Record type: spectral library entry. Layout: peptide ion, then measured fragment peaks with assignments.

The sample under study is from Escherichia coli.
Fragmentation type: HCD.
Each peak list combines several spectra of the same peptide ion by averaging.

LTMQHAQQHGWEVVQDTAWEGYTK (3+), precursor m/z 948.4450
  215.139=12 b2
  248.160=19 y2
  260.106=7 internal MQ
  328.168=9 b3-H2O
  363.205=6
  411.223=8 y3
  468.246=34 y4
  524.261=11
  538.259=11 b9(2+)
  544.784=5
  558.259=5 b10-NH3(2+)
  566.769=28 b10(2+)
  583.302=8 a5
  597.288=22 y5
  611.297=13 b5
  617.264=7
  645.811=24
  659.808=23 b11(2+)
  666.798=7
  667.788=8
  682.333=13 b6
  710.333=11
  715.324=9 b12-H2O(2+)
  715.820=14 b12-NH3(2+)
  724.330=100 b12(2+)
  759.866=15
  764.858=8 b13-H2O(2+)
  765.356=11 y6-H2O
  766.345=4 y6-NH3
  773.864=67 b13(2+)
  783.366=26 y6
  809.394=4
  810.394=12 b7
  814.891=5 b14-NH3(2+)
  823.401=25 b14(2+)
  854.404=17 y7
  877.405=5
  887.427=12 b15(2+)
  888.419=6
  911.426=5
  916.454=28
  936.433=7 b16-NH3(2+)
  937.433=8 y8-H2O
  938.450=19 b8
  942.444=7 prec-H2O(3+)
  942.777=16 prec-NH3(3+)
  944.940=12 b16(2+)
  953.441=7 y16(2+)
  955.451=30 y8
  974.426=5
  986.960=5 b17-NH3(2+)
  995.966=5
  1021.976=7 b18-H2O(2+)
  1030.982=9 b18(2+)
  1070.477=42 y9
  1073.489=9
  1075.509=14 b9
  1088.558=7
  1117.018=11 y19(2+)
  1132.527=7 b10
  1180.529=8 y10-H2O
  1181.513=23 y10-NH3
  1185.548=18 y20(2+)
  1189.044=5
  1198.537=56 y10
  1217.554=6
  1241.071=6 y21-NH3(2+)
  1297.605=57 y11
  1315.096=6 y22(2+)
  1318.611=5 b11
  1396.676=27 y12
  1428.815=9
  1447.653=5 b12
  1525.716=20 y13
  1546.722=7 b13
  1645.790=5 b14
  1711.797=6 y14
  1768.817=13 y15
Match confidence: 0.99

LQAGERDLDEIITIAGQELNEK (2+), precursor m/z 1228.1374
  2.000=1
  3.000=3
  4.000=1
  5.000=3
  6.000=1
  12.000=1
  13.000=1
  15.000=1
  17.000=1
  18.000=2
  19.000=2
  169.133=15
  175.119=41
  186.087=16 internal GQ
  197.129=17
  201.124=18
  226.119=15
  228.134=18 internal LN
  242.150=23 b2
  244.093=19 internal NE
  258.145=23 y2-H2O
  276.156=14 y2
  313.188=12 b3
  315.129=15 internal GQE
  373.173=16 y3-NH3
  390.199=50 y3
  402.236=50
  503.283=42 y4
  632.326=28 y5
  718.875=17 b13-H2O(2+)
  719.375=19 b13-H2O(2+) 13C
  760.381=15 y6
  770.380=20 b7
  817.406=70 y7
  871.421=16 y8-NH3
  884.454=6
  888.445=100 y8
  927.455=27
  928.443=91
  977.492=11
  998.490=85 b9
  1001.525=29 y9
  1102.576=48 y10
  1108.064=12
  1127.533=40 b10
  1215.659=21 y11
  1219.141=21 prec-H2O(2+)
  1219.633=46 prec-NH3(2+)
  1240.613=42 b11
  1325.709=27 a12
  1353.701=66 b12
  1436.715=22
  1455.751=26
  1457.780=24 y13
  1539.842=21 a14
  1540.839=23 a14 13C
  1567.838=57 b14
  1638.875=38 b15
  1640.859=17
  1696.890=14
  1823.952=16 b17
  1953.005=25 b18
Match confidence: 0.99

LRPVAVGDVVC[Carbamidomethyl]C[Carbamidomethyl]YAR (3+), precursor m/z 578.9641
  120.081=24
  127.050=8
  127.088=5 b2-NH3(2+)
  129.102=18
  130.066=8
  130.086=6
  131.082=7
  132.081=6
  133.043=15 Imm-C(cam)
  136.076=26 Imm-Y
  141.102=8
  143.118=11
  145.043=5
  147.113=11
  155.081=7
  156.077=21
  158.092=6 y1-NH3
  159.077=5
  159.092=82
  169.097=5
  169.134=32
  170.060=14
  172.072=8
  175.119=45 y1
  178.063=5
  183.150=8
  185.091=5
  185.129=5
  185.165=5
  187.087=7
  187.143=6
  195.087=10
  197.129=17
  199.180=34
  201.123=8
  202.082=7
  204.114=16
  211.144=6
  213.087=8
  215.139=21
  218.059=8
  223.155=10
  227.175=14
  229.119=10
  242.150=21
  243.108=9
  243.134=8
  244.166=8
  246.157=7 y2
  251.151=8
  253.167=7 b2-NH3
  260.107=5
  276.167=20
  288.119=5
  297.155=5
  298.118=20
  302.511=10
  304.162=46
  308.172=13
  315.109=6
  315.145=17
  325.190=5
  342.155=6
  365.145=5 y5(2+)
  386.184=6
  405.207=16
  409.218=9 y3
  413.258=5
  449.192=6
  466.318=5 b4
  479.232=6
  502.189=9
  506.222=8
  537.351=25 b5
  569.248=18 y4
  615.357=5
  617.288=100
  619.304=26
  636.417=8 b6
  693.439=7 b7
  695.334=6
  726.312=9
  727.330=8
  728.323=19
  729.280=60 y5
  731.278=6
  732.394=14
  743.338=9
  745.345=18
  758.410=7
  808.469=80 b8
  811.383=5
  815.456=5
  828.352=31 y6
  869.447=6
  907.535=21 b9
  931.426=38
  960.494=9
  1044.502=6
  1059.551=6
Match confidence: 0.99